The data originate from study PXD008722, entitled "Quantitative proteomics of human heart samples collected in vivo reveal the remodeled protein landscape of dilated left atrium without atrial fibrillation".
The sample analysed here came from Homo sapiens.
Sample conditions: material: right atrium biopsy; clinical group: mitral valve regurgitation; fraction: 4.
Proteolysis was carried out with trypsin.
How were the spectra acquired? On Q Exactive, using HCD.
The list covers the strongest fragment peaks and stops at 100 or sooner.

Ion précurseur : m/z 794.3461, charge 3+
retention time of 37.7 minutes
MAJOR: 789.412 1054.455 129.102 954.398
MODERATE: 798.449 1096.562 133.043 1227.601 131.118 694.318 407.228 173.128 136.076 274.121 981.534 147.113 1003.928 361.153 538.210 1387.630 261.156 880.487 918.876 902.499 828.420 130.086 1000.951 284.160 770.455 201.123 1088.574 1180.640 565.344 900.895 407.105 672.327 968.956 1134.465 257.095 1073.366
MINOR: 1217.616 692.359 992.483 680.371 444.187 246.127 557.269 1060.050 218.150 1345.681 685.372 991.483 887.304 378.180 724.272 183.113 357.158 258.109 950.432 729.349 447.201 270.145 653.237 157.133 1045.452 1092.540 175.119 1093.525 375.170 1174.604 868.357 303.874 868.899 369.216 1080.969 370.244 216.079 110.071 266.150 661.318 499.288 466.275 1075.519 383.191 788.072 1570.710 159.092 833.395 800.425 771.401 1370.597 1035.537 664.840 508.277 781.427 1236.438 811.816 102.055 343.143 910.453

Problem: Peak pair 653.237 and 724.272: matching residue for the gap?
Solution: Here the gap is 71.035, a match for alanine (A) with its residue mass of 71.037.

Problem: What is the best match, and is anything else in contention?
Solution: LC(+57.02)TVATLRETYGEM(+31.99)ADC(+57.02)C(+57.02)AK
Conf.: 90%

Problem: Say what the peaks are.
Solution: 147.113: y1 +K; 218.150: y2 +A; 378.180: y3 +C(+57.02); 538.210: y4 +C(+57.02); 653.237: y5 +D; 724.272: y6 +A; 887.304: y7 +M(+31.99); 1073.366: y9 +GE; 1236.438: y10 +Y; 811.816: y13++ +RET; 868.357: y14++ +L; 918.876: y15++ +T; 954.398: y16++ +A; 1003.928: y17++ +V; 1054.455: y18++ +T; 1134.465: y19++ +C(+57.02); 274.121: b2 +LC(+57.02); 375.170: b3 +T; 129.102: y1-H2O; 130.086: y1-NH3; 201.123: y2-NH3; 361.153: y3-NH3; 1045.452: y18-H2O++; 357.158: b3-H2O; 246.127: a2; 102.055: immonium E; 133.043: immonium C(cam); 136.076: immonium Y

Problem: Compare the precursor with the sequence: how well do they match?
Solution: The calculated m/z comes out at 794.3462, for an error of -0.1 ppm.

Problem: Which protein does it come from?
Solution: Albumin (ALB, P02768), residues 98 to 117.

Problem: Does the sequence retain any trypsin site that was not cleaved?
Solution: 1 missed, following R8.

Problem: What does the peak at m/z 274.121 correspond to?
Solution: The ion at m/z 274.121 is b2, corresponding to the first 2 residues (LC), charge 1+.